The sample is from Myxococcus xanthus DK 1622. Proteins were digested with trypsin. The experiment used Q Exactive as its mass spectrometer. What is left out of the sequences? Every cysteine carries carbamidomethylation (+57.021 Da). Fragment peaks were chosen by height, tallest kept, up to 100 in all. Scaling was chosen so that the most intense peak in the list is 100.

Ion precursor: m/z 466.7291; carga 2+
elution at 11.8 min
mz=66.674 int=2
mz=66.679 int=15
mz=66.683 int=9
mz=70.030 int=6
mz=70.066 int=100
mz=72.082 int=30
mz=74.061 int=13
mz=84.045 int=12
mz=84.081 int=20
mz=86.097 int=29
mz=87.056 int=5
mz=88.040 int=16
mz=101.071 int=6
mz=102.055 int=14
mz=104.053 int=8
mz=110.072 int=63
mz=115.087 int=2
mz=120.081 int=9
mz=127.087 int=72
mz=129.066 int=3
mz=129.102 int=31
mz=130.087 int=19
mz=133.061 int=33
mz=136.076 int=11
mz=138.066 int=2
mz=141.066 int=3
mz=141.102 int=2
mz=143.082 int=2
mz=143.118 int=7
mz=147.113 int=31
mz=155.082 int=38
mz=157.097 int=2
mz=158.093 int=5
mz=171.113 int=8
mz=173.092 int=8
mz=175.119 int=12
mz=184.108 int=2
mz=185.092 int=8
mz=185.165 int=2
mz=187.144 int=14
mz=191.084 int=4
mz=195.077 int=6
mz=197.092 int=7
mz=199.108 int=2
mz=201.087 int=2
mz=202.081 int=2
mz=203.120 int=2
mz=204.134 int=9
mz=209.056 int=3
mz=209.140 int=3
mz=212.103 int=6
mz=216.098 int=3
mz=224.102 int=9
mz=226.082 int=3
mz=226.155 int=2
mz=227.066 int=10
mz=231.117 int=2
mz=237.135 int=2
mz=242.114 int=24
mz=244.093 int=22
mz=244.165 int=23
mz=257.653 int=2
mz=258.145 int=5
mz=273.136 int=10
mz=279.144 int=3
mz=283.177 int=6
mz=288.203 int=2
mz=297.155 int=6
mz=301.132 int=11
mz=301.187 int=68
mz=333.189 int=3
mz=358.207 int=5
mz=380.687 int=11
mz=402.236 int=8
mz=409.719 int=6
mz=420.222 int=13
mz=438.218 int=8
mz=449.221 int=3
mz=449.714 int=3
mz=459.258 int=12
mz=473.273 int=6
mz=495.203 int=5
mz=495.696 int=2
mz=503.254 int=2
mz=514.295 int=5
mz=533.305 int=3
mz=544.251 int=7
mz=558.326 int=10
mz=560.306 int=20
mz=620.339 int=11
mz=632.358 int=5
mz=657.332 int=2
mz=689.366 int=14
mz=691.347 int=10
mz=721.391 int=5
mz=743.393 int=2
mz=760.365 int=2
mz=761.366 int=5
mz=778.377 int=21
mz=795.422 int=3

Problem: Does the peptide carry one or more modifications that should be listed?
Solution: No, there is none to report.

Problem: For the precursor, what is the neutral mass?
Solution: The neutral mass is 931.444 Da, from (m/z − 1.00728) × 2.

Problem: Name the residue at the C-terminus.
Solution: K (lysine).

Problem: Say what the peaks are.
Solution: {"70.066": "P immonium", "74.061": "T immonium", "84.081": "K-NH3 immonium", "104.053": "M immonium", "127.087": "a2", "129.102": "y1-H2O", "130.087": "y1-NH3", "147.113": "y1", "155.082": "b2", "157.097": "int PS-CO", "171.113": "int TP-CO", "173.092": "int AT", "185.092": "int PS", "199.108": "int TP", "204.134": "y2", "224.102": "b3-H2O", "242.114": "b3", "283.177": "y3-H2O", "301.187": "y3", "380.687": "y8-H2O++", "402.236": "y4", "438.218": "y9++", "473.273": "y5", "560.306": "y6", "691.347": "y7", "760.365": "y8-H2O", "778.377": "y8"}

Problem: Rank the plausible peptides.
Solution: GPSMSATPGK
Probability: 99%

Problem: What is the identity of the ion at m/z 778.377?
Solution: Ion: y8. m/z: 778.377. Corresponds to the last 8 residues (SMSATPGK), charge 1+.

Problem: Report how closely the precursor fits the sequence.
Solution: Calculation gives m/z 466.7289, hence an error of +0.4 ppm.

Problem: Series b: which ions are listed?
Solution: b2 and b3.